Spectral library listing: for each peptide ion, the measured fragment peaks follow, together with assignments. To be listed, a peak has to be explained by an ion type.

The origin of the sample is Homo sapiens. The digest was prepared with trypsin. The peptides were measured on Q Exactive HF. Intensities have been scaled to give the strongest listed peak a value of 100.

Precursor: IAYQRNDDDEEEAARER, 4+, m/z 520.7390
1. 102.056;4 [immonium E]
2. 136.076;29 [immonium Y]
3. 157.134;25 [a(2)]
4. 175.119;20 [y(1)]
5. 185.128;16 [b(2)]
6. 301.673;13 [y(5)++]
7. 366.191;13 [y(6)++]
8. 430.713;13 [y(7)++]
9. 443.238;2 [y(3)-NH3]
10. 486.235;2 [y(8)-H2O++]
11. 495.236;24 [y(8)++]
12. 514.274;3 [y(4)-NH3]
13. 535.569;3 [y(13)+++]
14. 552.751;16 [y(9)++]
15. 578.254;6 [y(14)+++]
16. 585.312;4 [y(5)-NH3]
17. 610.261;10 [y(10)++]
18. 632.609;81 [y(15)+++]
19. 656.288;100 [y(16)+++]
20. 724.795;6 [y(12)++]
21. 858.357;3 [y(14)-NH3++]
ID confidence: almost certain

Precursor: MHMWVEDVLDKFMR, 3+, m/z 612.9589
1. 110.072;49 [immonium H]
2. 120.080;11 [immonium F]
3. 269.107;100 [b(2)]
4. 290.134;34 [internal-MW-CO]
5. 318.125;22 [internal-MW]
6. 400.148;24 [b(3)]
7. 453.227;18 [y(3)]
8. 581.323;49 [y(4)]
9. 696.350;40 [y(5)]
10. 809.436;25 [y(6)]
11. 1023.524;14 [y(8)]
12. 1152.560;17 [y(9)]
13. 1251.646;13 [y(10)]
ID confidence: almost certain